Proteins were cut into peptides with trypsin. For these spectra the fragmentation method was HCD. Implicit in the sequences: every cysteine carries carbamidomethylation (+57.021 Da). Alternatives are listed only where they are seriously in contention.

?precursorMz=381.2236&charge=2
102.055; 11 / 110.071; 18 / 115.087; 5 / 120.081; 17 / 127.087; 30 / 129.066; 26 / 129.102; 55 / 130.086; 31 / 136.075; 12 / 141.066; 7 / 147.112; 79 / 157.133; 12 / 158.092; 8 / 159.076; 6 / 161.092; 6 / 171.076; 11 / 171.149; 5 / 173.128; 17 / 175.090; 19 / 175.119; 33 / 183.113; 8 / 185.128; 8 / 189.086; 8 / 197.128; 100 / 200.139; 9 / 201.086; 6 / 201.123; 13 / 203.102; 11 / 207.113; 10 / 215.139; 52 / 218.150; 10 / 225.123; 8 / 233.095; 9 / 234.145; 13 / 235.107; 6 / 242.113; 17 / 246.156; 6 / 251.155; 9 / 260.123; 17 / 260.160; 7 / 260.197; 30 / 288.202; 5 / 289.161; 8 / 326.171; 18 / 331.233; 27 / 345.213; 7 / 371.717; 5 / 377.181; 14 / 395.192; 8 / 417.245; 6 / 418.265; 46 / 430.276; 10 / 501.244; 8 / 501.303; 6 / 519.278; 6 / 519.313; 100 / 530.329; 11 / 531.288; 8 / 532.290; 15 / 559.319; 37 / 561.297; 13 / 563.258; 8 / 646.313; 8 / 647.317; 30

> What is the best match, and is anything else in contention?
EITSAIK (99%)

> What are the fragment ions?
102.055 a(1)+, 129.102 y(1)-H2O+, 130.086 y(1)-NH3+, 147.112 y(1)+, 201.123 y(4)-NH3++, 215.139 a(2)+, 225.123 b(2)-H2O+, 242.113 int. TSA-H2O, 251.155 y(5)-H2O++, 260.123 int. TSA, 260.160 y(5)++, 260.197 y(2)+, 326.171 b(3)-H2O+, 331.233 y(3)+, 418.265 y(4)+, 501.303 y(5)-H2O+, 519.313 y(5)+